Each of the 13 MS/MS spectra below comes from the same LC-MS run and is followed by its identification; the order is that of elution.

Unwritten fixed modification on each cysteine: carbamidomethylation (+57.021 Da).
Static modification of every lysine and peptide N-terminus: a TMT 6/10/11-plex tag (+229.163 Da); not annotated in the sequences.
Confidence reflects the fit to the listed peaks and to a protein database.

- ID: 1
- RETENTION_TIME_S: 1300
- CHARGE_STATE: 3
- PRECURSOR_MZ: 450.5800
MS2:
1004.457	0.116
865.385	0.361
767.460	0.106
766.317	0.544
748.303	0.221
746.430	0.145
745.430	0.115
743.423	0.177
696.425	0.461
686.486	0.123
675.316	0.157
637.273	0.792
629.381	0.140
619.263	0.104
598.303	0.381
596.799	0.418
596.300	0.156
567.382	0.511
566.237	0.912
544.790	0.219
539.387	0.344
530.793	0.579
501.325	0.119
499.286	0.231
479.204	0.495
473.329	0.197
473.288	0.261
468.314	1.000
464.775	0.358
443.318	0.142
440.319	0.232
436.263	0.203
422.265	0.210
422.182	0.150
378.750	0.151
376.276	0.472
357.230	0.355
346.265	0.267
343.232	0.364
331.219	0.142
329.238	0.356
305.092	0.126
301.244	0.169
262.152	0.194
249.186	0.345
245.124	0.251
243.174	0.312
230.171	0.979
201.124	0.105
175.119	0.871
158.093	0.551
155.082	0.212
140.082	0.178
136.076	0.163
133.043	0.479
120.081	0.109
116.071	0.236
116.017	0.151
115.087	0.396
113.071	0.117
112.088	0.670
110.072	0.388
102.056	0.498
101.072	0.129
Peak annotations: 175.119 [y1], 262.152 [y2], 422.182 [y3], 479.204 [y4], 566.237 [y5], 637.273 [y6], 766.317 [y7], 865.385 [y8], 329.238 [b1], 243.174 [b2++], 357.230 [b4++], 436.263 [b6++], 464.775 [b7++], 544.790 [b8++], 158.093 [y1-NH3], 245.124 [y2-NH3], 619.263 [y6-H2O], 748.303 [y7-H2O], 1004.457 [y9-NH3], 468.314 [b2-NH3], 567.382 [b3-NH3], 696.425 [b4-NH3], 767.460 [b5-NH3], 301.244 [a1], 305.092 [int SGC], 102.056 [E immonium], 112.088 [R-NH3 immonium], 133.043 [C(cam) immonium], 230.171 [tag ion]
Rank 1: VRVEASGCSR, 99%
Species: Mus musculus

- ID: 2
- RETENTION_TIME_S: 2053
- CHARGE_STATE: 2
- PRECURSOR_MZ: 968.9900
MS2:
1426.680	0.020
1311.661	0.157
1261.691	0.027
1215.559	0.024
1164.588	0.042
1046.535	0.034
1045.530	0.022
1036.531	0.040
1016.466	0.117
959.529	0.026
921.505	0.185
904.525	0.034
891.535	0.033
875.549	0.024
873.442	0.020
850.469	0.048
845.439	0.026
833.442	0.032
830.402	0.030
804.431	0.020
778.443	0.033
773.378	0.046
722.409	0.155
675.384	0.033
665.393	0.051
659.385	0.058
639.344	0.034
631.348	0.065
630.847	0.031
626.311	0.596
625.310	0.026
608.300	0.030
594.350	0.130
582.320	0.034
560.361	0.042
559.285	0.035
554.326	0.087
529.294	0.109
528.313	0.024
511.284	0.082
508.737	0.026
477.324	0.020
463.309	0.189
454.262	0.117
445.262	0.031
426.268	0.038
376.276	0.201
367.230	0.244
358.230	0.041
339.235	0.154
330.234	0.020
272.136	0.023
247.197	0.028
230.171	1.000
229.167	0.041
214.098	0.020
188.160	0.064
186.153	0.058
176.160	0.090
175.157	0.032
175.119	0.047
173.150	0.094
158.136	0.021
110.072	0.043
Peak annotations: 376.276 [y1], 463.309 [y2], 594.350 [y3], 665.393 [y4], 722.409 [y5], 850.469 [y6], 921.505 [y7], 1036.531 [y8], 1164.588 [y10], 1311.661 [y11], 1426.680 [y12], 367.230 [b1], 454.262 [b2], 511.284 [b3], 626.311 [b4], 773.378 [b5], 830.402 [b6], 1016.466 [b8], 508.737 [b8++], 1215.559 [b10], 833.442 [y6-NH3], 608.300 [b4-H2O], 339.235 [a1], 426.268 [a2], 110.072 [H immonium], 230.171 [tag ion]
Rank 1: HSGDFGADAQGAMSK, 99%
Species: Mus musculus

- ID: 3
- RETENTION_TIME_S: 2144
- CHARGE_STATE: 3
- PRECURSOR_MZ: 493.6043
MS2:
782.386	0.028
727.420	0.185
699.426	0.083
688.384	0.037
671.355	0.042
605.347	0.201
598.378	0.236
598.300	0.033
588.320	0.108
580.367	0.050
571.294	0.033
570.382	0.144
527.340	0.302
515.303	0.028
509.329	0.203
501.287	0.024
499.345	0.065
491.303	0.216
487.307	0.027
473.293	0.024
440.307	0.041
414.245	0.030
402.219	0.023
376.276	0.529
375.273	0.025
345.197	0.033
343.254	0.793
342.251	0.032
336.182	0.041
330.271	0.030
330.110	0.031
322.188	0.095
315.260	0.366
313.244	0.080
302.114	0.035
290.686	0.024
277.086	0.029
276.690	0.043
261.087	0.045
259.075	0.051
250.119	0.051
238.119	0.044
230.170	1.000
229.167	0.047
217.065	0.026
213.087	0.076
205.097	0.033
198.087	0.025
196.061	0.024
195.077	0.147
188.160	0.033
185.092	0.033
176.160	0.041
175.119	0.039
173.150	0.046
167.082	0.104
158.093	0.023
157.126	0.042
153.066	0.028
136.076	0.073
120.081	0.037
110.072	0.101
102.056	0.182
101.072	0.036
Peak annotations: 376.276 [y1], 491.303 [y2], 605.347 [y3], 343.254 [b1], 440.307 [b2], 527.340 [b3], 598.378 [b4], 727.420 [b5], 473.293 [y2-H2O], 588.320 [y3-NH3], 688.384 [y4-CH4SO], 509.329 [b3-H2O], 580.367 [b4-H2O], 315.260 [a1], 499.345 [a3], 570.382 [a4], 699.426 [a5], 167.082 [int PS-H2O], 185.092 [int PS], 259.075 [int EM(+15.99)-H2O], 277.086 [int EM(+15.99)], 102.056 [E immonium], 230.170 [tag ion]
Rank 1: IPSAEM(+15.99)NDK, 99%
Species: Mus musculus

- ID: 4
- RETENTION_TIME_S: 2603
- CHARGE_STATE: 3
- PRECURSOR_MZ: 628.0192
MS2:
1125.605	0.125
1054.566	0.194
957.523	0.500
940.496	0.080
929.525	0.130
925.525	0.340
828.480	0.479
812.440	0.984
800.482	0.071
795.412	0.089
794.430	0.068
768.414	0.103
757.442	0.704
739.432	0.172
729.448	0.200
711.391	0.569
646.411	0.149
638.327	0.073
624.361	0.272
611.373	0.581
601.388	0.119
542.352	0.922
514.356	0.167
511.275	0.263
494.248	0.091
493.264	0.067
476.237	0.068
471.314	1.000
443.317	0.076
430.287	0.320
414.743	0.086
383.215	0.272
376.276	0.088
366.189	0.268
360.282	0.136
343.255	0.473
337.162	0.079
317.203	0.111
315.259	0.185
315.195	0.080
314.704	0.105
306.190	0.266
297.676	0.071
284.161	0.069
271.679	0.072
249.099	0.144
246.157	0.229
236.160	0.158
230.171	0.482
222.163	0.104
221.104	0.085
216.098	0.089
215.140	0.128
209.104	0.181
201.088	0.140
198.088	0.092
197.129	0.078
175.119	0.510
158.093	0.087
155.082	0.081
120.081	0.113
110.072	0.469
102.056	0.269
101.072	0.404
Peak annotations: 175.119 [y1], 246.157 [y2], 383.215 [y3], 511.275 [y4], 624.361 [y5], 711.391 [y6], 812.440 [y7], 925.525 [y8], 1054.566 [y9], 1125.605 [y10], 343.255 [b1], 471.314 [b2], 542.352 [b3], 757.442 [b5], 828.480 [b6], 957.523 [b7], 158.093 [y1-NH3], 366.189 [y3-NH3], 493.264 [y4-H2O], 494.248 [y4-NH3], 794.430 [y7-H2O], 795.412 [y7-NH3], 611.373 [b4-H2O], 739.432 [b5-H2O], 940.496 [b7-NH3], 315.259 [a1], 443.317 [a2], 514.356 [a3], 729.448 [a5], 800.482 [a6], 929.525 [a7], 197.129 [int IT-H2O], 198.088 [int SQ-H2O], 201.088 [int AE], 209.104 [int HA], 215.140 [int IT], 216.098 [int SQ], 337.162 [int QHA], 101.072 [Q immonium], 102.056 [E immonium], 110.072 [H immonium], 230.171 [tag ion]
Rank 1: LQASQAEITSLQHAR, 99%
Species: Mus musculus

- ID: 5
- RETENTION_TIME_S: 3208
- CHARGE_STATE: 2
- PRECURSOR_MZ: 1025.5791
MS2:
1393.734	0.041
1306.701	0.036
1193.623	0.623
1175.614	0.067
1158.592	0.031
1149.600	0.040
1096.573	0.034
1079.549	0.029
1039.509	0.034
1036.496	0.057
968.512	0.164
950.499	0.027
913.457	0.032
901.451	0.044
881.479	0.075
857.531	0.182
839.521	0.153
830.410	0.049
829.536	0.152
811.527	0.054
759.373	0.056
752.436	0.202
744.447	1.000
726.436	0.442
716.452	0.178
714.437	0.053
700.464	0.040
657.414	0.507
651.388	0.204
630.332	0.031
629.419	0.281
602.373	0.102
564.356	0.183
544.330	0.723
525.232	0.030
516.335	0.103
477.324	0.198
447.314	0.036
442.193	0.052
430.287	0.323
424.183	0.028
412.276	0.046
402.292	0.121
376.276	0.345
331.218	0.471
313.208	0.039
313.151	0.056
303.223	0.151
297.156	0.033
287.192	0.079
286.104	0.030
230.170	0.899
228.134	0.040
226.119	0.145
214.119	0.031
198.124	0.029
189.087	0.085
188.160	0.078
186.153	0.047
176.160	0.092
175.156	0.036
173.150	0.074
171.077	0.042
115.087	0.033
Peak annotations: 376.276 [y1], 477.324 [y2], 564.356 [y3], 651.388 [y4], 752.436 [y5], 881.479 [y6], 968.512 [y7], 1096.573 [y8], 1193.623 [y9], 1306.701 [y10], 1393.734 [y11], 331.218 [b1], 430.287 [b2], 544.330 [b3], 657.414 [b4], 744.447 [b5], 857.531 [b6], 950.499 [y7-H2O], 1079.549 [y8-NH3], 1175.614 [y9-H2O], 412.276 [b2-H2O], 726.436 [b5-H2O], 839.521 [b6-H2O], 303.223 [a1], 402.292 [a2], 516.335 [a3], 629.419 [a4], 716.452 [a5], 829.536 [a6], 171.077 [int TS-H2O], 189.087 [int TS], 198.124 [int PQ-CO], 214.119 [int VN], 226.119 [int PQ], 228.134 [int NL], 313.151 [int PQS], 442.193 [int PQSE], 230.170 [tag ion]
Rank 1: TVNLSIPQSETSSTK, 99%
Species: Mus musculus

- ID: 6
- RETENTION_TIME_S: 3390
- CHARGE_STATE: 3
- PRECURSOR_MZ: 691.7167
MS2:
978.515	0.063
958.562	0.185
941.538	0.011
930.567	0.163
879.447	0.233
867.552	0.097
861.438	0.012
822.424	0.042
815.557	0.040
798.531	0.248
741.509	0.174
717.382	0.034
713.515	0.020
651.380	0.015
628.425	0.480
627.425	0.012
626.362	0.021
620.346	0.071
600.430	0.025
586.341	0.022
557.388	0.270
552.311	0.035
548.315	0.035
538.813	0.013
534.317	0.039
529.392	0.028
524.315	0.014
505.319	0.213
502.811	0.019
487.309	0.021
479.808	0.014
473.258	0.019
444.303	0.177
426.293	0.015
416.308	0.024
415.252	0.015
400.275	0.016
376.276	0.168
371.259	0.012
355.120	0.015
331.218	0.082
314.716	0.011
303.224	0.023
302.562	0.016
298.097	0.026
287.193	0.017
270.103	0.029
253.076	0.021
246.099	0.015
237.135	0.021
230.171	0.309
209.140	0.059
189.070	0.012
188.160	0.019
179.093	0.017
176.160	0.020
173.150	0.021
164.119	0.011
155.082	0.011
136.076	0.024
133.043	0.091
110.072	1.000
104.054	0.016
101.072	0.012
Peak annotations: 376.276 [y1], 505.319 [y2], 620.346 [y3], 822.424 [y5], 879.447 [y6], 978.515 [y7], 331.218 [b1], 444.303 [b2], 557.388 [b3], 628.425 [b4], 741.509 [b5], 798.531 [b6], 958.562 [b7], 548.315 [b8++], 626.362 [b10++], 487.309 [y2-H2O], 861.438 [y6-H2O], 426.293 [b2-H2O], 303.224 [a1], 416.308 [a2], 529.392 [a3], 600.430 [a4], 713.515 [a5], 930.567 [a7], 189.070 [int GM], 209.140 [int HV-CO], 237.135 [int HV], 270.103 [int CH-CO], 298.097 [int CH], 355.120 [int GCH], 104.054 [M immonium], 110.072 [H immonium], 133.043 [C(cam) immonium], 230.171 [tag ion]
Rank 1: TLLALGCHVGMADEK, 99%
Species: Mus musculus

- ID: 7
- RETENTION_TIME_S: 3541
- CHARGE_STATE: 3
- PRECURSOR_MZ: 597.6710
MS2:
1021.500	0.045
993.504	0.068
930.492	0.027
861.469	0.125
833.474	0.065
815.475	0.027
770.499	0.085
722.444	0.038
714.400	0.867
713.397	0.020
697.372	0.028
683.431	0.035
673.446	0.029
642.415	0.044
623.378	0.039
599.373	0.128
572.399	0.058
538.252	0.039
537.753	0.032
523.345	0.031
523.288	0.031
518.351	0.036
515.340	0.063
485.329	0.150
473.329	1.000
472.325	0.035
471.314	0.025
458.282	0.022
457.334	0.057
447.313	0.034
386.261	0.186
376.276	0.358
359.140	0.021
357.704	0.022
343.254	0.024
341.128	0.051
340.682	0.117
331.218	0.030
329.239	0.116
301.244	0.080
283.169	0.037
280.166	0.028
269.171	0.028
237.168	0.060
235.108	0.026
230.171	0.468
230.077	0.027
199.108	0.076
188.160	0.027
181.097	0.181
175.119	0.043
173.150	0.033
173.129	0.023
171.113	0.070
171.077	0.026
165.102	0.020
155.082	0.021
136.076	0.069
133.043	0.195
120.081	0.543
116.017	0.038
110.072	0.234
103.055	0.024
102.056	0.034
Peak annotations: 376.276 [y1], 473.329 [y2], 237.168 [y2++], 572.399 [y3], 673.446 [y4], 770.499 [y5], 329.239 [b1], 386.261 [b2], 485.329 [b3], 599.373 [b4], 714.400 [b5], 861.469 [b6], 1021.500 [b7], 697.372 [b5-NH3], 301.244 [a1], 457.334 [a3], 833.474 [a6], 993.504 [a7], 171.113 [int PT-CO], 181.097 [int PT-H2O], 199.108 [int PT], 230.077 [int ND], 341.128 [int CPT-H2O], 359.140 [int CPT], 120.081 [F immonium], 133.043 [C(cam) immonium], 230.171 [tag ion]
Rank 1: VGVNDFCPTVPK, 99%
Species: Mus musculus

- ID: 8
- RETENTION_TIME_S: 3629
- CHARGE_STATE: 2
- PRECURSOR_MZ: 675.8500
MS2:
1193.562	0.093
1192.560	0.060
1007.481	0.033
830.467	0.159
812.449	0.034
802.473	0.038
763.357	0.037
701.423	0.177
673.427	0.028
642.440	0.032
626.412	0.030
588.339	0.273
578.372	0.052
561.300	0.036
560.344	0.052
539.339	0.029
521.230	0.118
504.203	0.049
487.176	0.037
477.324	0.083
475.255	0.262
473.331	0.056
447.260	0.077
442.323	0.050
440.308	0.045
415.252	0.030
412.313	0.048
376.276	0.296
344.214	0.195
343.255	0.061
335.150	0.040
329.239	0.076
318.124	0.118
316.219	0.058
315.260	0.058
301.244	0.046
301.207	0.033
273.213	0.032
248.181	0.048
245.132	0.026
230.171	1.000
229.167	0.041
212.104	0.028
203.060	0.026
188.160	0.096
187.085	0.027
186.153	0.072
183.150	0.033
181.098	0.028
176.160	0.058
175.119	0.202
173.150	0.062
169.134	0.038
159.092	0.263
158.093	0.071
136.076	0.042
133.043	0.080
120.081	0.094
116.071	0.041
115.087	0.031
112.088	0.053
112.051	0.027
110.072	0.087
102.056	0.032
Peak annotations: 175.119 [y1], 335.150 [y2], 521.230 [y3], 763.357 [y5], 1007.481 [y7], 344.214 [b1], 475.255 [b2], 588.339 [b3], 701.423 [b4], 830.467 [b5], 158.093 [y1-NH3], 318.124 [y2-NH3], 504.203 [y3-NH3], 812.449 [b5-H2O], 316.219 [a1], 447.260 [a2], 560.344 [a3], 673.427 [a4], 802.473 [a5], 102.056 [E immonium], 112.088 [R-NH3 immonium], 133.043 [C(cam) immonium], 159.092 [W immonium], 230.171 [tag ion]
Rank 1: NMLLEWCR, 99%
Species: Mus musculus

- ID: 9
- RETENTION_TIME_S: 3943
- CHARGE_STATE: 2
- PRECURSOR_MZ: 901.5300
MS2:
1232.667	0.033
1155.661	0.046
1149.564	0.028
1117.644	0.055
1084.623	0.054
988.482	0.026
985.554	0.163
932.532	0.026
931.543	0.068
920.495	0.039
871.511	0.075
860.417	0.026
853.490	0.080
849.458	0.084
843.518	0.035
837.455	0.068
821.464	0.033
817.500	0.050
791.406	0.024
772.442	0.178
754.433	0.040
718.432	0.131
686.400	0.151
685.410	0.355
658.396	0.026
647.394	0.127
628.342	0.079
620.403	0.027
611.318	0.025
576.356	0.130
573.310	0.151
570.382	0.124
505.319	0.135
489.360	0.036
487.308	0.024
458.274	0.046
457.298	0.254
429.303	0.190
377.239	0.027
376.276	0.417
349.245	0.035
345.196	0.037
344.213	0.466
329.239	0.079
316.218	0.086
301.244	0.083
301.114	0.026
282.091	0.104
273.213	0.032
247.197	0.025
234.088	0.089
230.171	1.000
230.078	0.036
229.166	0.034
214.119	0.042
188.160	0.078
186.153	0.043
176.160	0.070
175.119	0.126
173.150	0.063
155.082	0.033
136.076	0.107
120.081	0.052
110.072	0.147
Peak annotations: 376.276 [y1], 505.319 [y2], 576.356 [y3], 647.394 [y4], 718.432 [y5], 817.500 [y6], 931.543 [y7], 1117.644 [y9], 1232.667 [y10], 344.213 [b1], 457.298 [b2], 570.382 [b3], 685.410 [b4], 772.442 [b5], 871.511 [b6], 985.554 [b7], 1084.623 [b8], 1155.661 [b9], 487.308 [y2-H2O], 754.433 [b5-H2O], 316.218 [a1], 429.303 [a2], 843.518 [a6], 214.119 [int VN], 230.171 [tag ion]
Rank 1: NILDSVNVAAAEK, 99%
Species: Mus musculus

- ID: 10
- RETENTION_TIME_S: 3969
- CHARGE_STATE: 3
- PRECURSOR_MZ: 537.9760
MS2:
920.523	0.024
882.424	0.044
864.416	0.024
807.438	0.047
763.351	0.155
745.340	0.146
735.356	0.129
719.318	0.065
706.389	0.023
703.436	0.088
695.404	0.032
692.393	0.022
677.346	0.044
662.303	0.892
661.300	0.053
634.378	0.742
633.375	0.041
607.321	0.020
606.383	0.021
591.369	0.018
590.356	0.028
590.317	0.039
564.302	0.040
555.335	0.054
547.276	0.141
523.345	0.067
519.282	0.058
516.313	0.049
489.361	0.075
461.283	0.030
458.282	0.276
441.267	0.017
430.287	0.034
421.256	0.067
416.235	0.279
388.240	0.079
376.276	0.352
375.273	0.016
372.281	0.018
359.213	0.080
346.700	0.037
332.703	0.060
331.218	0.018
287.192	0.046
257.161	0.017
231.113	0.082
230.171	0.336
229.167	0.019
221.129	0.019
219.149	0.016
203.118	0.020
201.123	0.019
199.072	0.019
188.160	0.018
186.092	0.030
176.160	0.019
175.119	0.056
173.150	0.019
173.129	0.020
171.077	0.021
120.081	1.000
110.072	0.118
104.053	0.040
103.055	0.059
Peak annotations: 175.119 [y1], 421.256 [y3], 607.321 [y5], 706.389 [y6], 807.438 [y7], 920.523 [y8], 359.213 [b1], 458.282 [b2], 555.335 [b3], 692.393 [b4], 346.700 [b4++], 257.161 [y2-NH3], 331.218 [a1], 430.287 [a2], 110.072 [H immonium], 120.081 [F immonium], 230.171 [tag ion]
Rank 1: EVPHLTVADFVR, 99%
Species: Mus musculus

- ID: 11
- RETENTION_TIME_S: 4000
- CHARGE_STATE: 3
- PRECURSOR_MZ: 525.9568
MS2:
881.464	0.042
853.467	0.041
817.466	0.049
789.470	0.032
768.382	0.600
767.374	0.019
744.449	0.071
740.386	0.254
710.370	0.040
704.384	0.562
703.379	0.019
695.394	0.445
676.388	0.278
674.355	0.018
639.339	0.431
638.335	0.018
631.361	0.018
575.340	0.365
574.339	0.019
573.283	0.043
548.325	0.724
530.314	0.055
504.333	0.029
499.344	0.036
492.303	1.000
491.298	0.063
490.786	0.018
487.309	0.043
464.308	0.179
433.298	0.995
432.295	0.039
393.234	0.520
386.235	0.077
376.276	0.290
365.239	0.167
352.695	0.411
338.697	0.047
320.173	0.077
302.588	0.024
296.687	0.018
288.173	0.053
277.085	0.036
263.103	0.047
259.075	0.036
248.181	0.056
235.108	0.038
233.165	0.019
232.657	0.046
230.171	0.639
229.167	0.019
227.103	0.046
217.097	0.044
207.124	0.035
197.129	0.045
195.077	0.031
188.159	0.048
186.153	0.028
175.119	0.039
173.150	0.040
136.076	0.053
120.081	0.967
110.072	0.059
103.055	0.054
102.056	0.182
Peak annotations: 376.276 [y1], 433.298 [y2], 548.325 [y3], 695.394 [y4], 393.234 [b1], 492.303 [b2], 639.339 [b3], 768.382 [b4], 881.464 [b5], 530.314 [y3-H2O], 575.340 [b3-CH4SO], 704.384 [b4-CH4SO], 817.466 [b5-CH4SO], 365.239 [a1], 464.308 [a2], 740.386 [a4], 853.467 [a5], 235.108 [int FD-CO], 259.075 [int M(+15.99)E-H2O], 263.103 [int FD], 277.085 [int M(+15.99)E], 102.056 [E immonium], 120.081 [F immonium], 136.076 [Y immonium], 230.171 [tag ion]
Rank 1: YVM(+15.99)ELFDGK, 99%
Species: Mus musculus

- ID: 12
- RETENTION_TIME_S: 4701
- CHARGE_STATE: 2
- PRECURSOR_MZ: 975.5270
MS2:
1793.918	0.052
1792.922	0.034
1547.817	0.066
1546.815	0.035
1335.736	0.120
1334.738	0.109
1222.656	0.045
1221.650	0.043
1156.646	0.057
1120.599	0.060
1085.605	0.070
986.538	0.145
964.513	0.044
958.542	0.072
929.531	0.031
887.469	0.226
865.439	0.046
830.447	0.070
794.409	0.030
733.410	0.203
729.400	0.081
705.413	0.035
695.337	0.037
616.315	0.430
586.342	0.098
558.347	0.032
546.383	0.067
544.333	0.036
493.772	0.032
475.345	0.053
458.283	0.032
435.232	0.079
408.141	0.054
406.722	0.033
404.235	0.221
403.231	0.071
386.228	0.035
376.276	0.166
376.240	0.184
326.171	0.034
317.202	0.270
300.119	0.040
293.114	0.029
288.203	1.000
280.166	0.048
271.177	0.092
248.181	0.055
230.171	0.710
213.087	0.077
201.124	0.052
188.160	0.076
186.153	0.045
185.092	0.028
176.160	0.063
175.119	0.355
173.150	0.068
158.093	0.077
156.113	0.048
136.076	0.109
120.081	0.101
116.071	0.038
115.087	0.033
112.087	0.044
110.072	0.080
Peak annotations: 175.119 [y1], 288.203 [y2], 403.231 [y3], 695.337 [y5], 794.409 [y6], 865.439 [y7], 964.513 [y8], 1120.599 [y10], 1221.650 [y11], 1334.738 [y12], 1546.815 [y14], 317.202 [b1], 404.235 [b2], 616.315 [b4], 729.400 [b5], 830.447 [b6], 887.469 [b7], 986.538 [b8], 1085.605 [b9], 1156.646 [b10], 1547.817 [b13], 158.093 [y1-NH3], 271.177 [y2-NH3], 386.228 [b2-H2O], 376.240 [a2], 958.542 [a8], 185.092 [int SP], 213.087 [int PD], 293.114 [int YE], 300.119 [int SPD], 326.171 [int PDL], 408.141 [int YED], 112.087 [R-NH3 immonium], 136.076 [Y immonium], 230.171 [tag ion], 1222.656 [y11 13C], 1335.736 [y12 13C]
Rank 1: SSPDLTGVVAVYEDLR, 99%
Species: Mus musculus

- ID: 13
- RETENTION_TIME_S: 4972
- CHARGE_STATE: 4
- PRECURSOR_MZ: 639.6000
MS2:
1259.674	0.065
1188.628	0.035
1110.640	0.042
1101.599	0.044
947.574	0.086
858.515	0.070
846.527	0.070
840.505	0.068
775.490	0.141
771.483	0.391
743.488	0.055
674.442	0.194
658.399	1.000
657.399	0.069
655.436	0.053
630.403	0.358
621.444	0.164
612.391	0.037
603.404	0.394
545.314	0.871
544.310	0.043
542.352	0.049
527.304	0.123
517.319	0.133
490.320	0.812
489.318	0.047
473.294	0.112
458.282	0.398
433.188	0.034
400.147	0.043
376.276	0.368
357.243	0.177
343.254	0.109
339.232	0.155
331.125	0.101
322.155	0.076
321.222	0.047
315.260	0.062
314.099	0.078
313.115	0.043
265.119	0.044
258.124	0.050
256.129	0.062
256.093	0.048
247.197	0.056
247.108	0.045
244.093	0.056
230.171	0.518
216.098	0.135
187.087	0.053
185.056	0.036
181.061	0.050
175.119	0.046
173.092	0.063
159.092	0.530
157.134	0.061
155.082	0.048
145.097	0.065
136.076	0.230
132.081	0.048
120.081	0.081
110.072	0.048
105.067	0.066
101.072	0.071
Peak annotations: 376.276 [y1], 490.320 [y2], 603.404 [y3], 674.442 [y4], 775.490 [y5], 846.527 [y6], 947.574 [y7], 1110.640 [y8], 343.254 [b1], 458.282 [b2], 545.314 [b3], 658.399 [b4], 771.483 [b5], 858.515 [b6], 1101.599 [b8], 1188.628 [b9], 1259.674 [b10], 473.294 [y2-NH3], 527.304 [b3-H2O], 840.505 [b6-H2O], 315.260 [a1], 517.319 [a3], 630.403 [a4], 743.488 [a5], 145.097 [int TA-CO], 155.082 [int TA-H2O], 173.092 [int TA], 216.098 [int SQ], 244.093 [int QD], 247.108 [int YT-H2O], 258.124 [int AW], 265.119 [int YT], 313.115 [int SQD-H2O], 331.125 [int SQD], 101.072 [Q immonium], 136.076 [Y immonium], 159.092 [W immonium], 230.171 [tag ion]
Rank 1: IDSIISQDSAWYTATAINK, 99%
Species: Mus musculus

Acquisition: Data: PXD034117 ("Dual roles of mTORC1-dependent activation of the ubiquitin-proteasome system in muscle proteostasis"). Sample species: Mus musculus. Sample details: material: skeletal muscle. The proteins were cleaved with trypsin. Spectra were acquired on Q Exactive HF.